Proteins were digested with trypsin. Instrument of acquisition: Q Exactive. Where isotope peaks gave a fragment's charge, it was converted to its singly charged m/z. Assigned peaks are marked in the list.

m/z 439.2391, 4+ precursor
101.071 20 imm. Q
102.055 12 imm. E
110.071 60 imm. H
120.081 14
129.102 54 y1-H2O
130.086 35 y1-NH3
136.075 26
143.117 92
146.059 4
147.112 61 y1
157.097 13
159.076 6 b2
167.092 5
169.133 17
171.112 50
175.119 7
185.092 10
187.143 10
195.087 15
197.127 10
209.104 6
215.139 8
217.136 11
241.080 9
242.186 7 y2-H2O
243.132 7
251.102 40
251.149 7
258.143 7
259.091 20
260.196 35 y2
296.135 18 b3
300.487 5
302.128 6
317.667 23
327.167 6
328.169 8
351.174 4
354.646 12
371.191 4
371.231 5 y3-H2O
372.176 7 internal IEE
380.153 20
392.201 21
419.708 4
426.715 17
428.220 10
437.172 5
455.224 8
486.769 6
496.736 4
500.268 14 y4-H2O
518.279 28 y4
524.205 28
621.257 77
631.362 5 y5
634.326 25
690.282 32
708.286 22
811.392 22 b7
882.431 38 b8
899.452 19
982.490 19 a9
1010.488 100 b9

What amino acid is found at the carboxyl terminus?
K (lysine).

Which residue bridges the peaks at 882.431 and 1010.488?
The two peaks differ by 128.057; this matches glutamine (Q), residue mass 128.059.

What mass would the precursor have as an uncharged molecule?
Take the m/z, subtract 1.00728, multiply what remains by 4, and you get 1752.927 Da.

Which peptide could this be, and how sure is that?
1) TGHIHQHAQLIEEIK (99%)